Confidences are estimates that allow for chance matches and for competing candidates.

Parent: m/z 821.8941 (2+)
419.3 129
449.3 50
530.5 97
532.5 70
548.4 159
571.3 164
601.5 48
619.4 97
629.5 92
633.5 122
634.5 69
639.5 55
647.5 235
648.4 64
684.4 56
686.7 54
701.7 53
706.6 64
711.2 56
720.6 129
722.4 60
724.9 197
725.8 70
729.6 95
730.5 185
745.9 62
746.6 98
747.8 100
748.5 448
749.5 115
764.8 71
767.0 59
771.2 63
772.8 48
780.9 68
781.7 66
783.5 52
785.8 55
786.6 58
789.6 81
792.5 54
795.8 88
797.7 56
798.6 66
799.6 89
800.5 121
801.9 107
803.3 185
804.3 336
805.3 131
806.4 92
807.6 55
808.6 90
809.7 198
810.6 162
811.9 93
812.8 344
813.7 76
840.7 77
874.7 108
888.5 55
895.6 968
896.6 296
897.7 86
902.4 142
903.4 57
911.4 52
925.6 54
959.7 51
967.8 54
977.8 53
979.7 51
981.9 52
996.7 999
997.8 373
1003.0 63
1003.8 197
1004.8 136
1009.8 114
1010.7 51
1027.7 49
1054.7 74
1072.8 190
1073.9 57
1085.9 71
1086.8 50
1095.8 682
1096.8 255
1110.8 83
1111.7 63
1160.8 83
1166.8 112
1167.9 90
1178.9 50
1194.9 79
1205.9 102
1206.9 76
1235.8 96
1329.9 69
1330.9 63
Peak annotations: y4 571.3 | y5 +I 684.4 | y6 +N 798.6 | y7 +P 895.6 | y8 +T 996.7 | y9 +V 1095.8 | y10 +V 1194.9 | b4 449.3 | b5 +V 548.4 | b6 +V 647.5 | b7 +T 748.5 | b9 +PN 959.7 | b10 +I 1072.8 | b11 +Y 1235.8 | b5-18 530.5 | b6-18 629.5 | b7-18 730.5 | b10-18 1054.7 | a6 619.4 | prec-18(2+) 812.8 | b6 13C 648.4 | b7 13C 749.5 | y7 13C 896.6 | y8 13C 997.8 | b10 13C 1073.9 | y9 13C 1096.8
Sequences that fit:
  GFDEVVTPNIYNM[Oxidation]K - very strong
PTMs: oxidation on M13
Elemental formula: C73H111N17O24S
Calculated mass: 1641.7709 Da
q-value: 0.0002
Measured neutral mass: 1641.774 Da

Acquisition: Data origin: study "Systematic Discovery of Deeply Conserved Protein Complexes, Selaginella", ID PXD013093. The sample derives from Selaginella moellendorffii. Sample details: run type: fraction series; material: green tissue; extract: native protein extract, size exclusion chromatography; fraction: SEC fraction 20. Proteins were digested with trypsin. Source instrument: Orbitrap Fusion Lumos. MS2 resolution: low (0.5 m/z tolerance).